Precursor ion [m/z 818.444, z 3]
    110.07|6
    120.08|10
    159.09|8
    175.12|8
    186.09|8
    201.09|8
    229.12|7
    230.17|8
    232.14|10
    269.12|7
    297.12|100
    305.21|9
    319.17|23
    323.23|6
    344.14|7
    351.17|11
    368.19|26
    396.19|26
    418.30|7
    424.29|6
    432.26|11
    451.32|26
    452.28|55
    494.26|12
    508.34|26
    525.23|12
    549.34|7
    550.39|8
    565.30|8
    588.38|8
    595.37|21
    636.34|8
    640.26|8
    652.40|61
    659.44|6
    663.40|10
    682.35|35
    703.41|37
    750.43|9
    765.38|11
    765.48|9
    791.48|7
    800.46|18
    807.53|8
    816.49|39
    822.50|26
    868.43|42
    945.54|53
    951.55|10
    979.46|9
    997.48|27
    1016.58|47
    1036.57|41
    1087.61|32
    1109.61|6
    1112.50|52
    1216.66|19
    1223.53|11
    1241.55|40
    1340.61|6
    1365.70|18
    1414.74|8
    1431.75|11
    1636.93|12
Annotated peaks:
- 451.32: y1
- 508.34: y2
- 595.37: y3
- 652.40: y4
- 765.48: y5
- 822.50: y6
- 951.55: y7
- 1109.61: y9
- 452.28: b1
- 549.34: b2
- 703.41: b4
- 816.49: b5
- 945.54: b6
- 1016.58: b7
- 1087.61: b8
- 1216.66: b9
- 1431.75: b11
- 424.29: a1
- 201.09: internal EA
- 494.26: internal PPGLE
- 565.30: internal PPGLEA
- 120.08: imm(F)
- 305.21: intact tag
Candidate: (tmtpro)-FPPGLEAAEQSAEGLGSGK(tmtpro), probability 99%
PTMs: a TMTpro tag on the N-terminus and a TMTpro tag on K19 | Monoisotopic mass: 2452.3095 Da | Intensity explained: 44% | Cleavages seen: 17 of 18 | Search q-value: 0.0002 | Measured neutral mass: 2452.310 Da | Order not shown by the fragments: P3-G4

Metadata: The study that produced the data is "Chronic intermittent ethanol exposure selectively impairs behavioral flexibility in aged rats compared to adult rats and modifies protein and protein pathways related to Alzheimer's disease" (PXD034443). The sample was sourced from Rattus norvegicus. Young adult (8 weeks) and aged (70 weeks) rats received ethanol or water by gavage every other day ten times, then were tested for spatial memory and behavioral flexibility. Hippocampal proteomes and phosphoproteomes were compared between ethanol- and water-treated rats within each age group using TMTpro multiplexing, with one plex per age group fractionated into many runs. Experimental condition: material: hippocampus; time: young adult (8 weeks old at start); tmt mix: ethanol gavage and water gavage rats; fraction: 2. The protease here was trypsin. Spectrometer: Q Exactive HF.